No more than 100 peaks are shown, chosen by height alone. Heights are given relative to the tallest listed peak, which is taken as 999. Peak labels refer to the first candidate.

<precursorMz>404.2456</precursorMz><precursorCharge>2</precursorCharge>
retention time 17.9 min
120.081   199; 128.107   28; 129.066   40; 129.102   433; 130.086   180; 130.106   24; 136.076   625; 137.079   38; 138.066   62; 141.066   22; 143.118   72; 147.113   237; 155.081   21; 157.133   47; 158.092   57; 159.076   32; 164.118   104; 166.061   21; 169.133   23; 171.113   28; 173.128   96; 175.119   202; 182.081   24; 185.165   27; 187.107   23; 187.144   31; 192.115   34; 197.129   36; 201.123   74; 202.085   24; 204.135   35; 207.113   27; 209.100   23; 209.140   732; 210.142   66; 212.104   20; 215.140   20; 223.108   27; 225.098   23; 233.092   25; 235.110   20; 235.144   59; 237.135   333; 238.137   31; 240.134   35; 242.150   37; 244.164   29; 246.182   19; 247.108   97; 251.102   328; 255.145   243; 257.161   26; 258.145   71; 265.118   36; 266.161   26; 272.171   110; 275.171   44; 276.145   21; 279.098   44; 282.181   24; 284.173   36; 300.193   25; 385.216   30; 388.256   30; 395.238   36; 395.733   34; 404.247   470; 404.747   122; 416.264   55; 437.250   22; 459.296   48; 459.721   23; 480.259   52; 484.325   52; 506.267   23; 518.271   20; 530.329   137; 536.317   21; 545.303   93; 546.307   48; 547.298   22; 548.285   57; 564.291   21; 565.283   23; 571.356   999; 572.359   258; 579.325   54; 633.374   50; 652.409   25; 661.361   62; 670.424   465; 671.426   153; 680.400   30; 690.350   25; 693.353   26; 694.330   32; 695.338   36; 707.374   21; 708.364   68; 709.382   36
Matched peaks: 175.119 (y1 +R), 272.171 (y2 +P), 484.325 (y4 +LV), 571.356 (y5 +S), 670.424 (y6 +V), 237.135 (b2 +HV), 437.250 (b4 +SL), 536.317 (b5 +V), 633.374 (b6 +P), 158.092 (y1-NH3), 255.145 (y2-NH3), 652.409 (y6-H2O), 209.140 (a2), 395.238 (p-H2O²⁺), 395.733 (p-NH3²⁺), 404.247 (p²⁺), 169.133 (int. VP-CO), 173.128 (int. SL-CO), 187.107 (int. VS), 197.129 (int. VP), 201.123 (int. SL), 282.181 (int. VSL-H2O), 300.193 (int. VSL), 210.142 (a2+i), 238.137 (b2+i), 404.747 (p²⁺+i), 572.359 (y5+i), 671.426 (y6+i)
Best hit: HVSLVPR
Match confidence: 99%
Elemental formula: C36H62N12O9
Intensity explained: 51%
Bonds covered: 6 of 6
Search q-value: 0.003
Precursor neutral mass: 806.477 Da
Cleavage: one end was not made by the enzyme

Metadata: The protease here was trypsin. The mass spectrometer used was Q Exactive HF, with HCD as the fragmentation method.